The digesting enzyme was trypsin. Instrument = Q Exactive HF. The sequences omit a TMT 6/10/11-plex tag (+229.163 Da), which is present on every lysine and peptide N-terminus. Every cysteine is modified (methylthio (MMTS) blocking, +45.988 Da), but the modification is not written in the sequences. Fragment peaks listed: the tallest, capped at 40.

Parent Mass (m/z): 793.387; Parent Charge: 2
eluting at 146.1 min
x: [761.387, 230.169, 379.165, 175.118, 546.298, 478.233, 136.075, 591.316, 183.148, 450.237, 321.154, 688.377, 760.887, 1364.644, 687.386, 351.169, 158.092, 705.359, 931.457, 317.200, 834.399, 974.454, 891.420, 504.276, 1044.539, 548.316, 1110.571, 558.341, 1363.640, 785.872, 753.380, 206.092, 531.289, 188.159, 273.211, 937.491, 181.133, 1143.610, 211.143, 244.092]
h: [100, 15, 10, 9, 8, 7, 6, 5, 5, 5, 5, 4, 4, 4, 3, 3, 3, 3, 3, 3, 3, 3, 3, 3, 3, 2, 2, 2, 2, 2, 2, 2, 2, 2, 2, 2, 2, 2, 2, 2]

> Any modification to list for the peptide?
Yes. Mods: oxidation on M7.

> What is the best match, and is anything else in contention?
#1 CVLNEGM(+15.99)PIYR, almost certain

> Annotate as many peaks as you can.
precursor-CH4SO++ 761.39
intact tag 230.17
b1 379.17
y1 175.12
b2 478.23
imm. Y 136.08
b3 591.32
a2 450.24
y2-NH3 321.15
y6-CH4SO 688.38
a1 351.17
y1-NH3 158.09
b4 705.36
y8-CH4SO 931.46
b5 834.40
b7-CH4SO 974.45
b6 891.42
y9-CH4SO 1044.54
y4 548.32
y4-NH3 531.29
y10-CH4SO 1143.61

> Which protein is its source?
DnaJ homolog subfamily A member 1 (Dnaja1, P63037, Mus musculus), residues 302 to 312 (shared; other genes: 1).

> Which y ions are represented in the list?
y1 and y4.

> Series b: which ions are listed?
b1, b2, b3, b4, b5 and b6.

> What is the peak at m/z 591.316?
The ion at m/z 591.316 is b3, corresponding to the first 3 residues (CVL), charge 1+.